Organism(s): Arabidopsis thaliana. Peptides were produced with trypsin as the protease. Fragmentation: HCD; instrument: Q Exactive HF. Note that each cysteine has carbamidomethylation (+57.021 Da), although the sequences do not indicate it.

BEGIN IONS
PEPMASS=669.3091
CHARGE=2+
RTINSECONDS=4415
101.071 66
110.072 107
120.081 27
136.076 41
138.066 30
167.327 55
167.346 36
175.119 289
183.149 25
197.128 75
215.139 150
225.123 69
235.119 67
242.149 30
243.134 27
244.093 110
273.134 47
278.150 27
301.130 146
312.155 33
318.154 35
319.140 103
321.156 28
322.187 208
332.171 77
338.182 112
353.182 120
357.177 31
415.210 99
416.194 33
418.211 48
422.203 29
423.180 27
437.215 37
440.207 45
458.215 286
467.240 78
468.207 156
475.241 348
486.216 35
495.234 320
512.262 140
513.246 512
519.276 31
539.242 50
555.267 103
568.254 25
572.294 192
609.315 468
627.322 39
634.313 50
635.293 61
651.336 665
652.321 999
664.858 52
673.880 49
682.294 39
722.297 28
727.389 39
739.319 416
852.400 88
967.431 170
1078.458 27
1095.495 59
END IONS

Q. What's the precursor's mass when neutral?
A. The m/z less the proton mass (1.00728), all multiplied by 2, is 1336.604 Da.

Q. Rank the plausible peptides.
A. ELQDIGNMDFR [very strong]

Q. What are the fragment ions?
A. 101.07 -> Imm-Q, 120.08 -> Imm-F, 175.12 -> y1, 215.14 -> a2, 225.12 -> b2-H2O, 243.13 -> b2, 322.19 -> y2, 353.18 -> b3-H2O, 357.18 -> int. LQD, 416.19 -> int. IGNM, 437.22 -> y3, 468.21 -> b4-H2O, 486.22 -> b4, 539.24 -> y9-H2O++, 568.25 -> y4, 682.29 -> y5, 722.30 -> y6-NH3, 739.32 -> y6, 852.40 -> y7, 967.43 -> y8, 1078.46 -> y9-NH3, 1095.50 -> y9

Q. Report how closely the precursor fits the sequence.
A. -3.4 ppm, based on a calculated m/z of 669.3114.

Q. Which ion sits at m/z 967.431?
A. What appears at m/z 967.431 is y8, namely the last 8 residues (DIGNMDFR), charge 1+.

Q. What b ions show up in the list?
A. b2 and b4.

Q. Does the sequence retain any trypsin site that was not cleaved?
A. None were missed.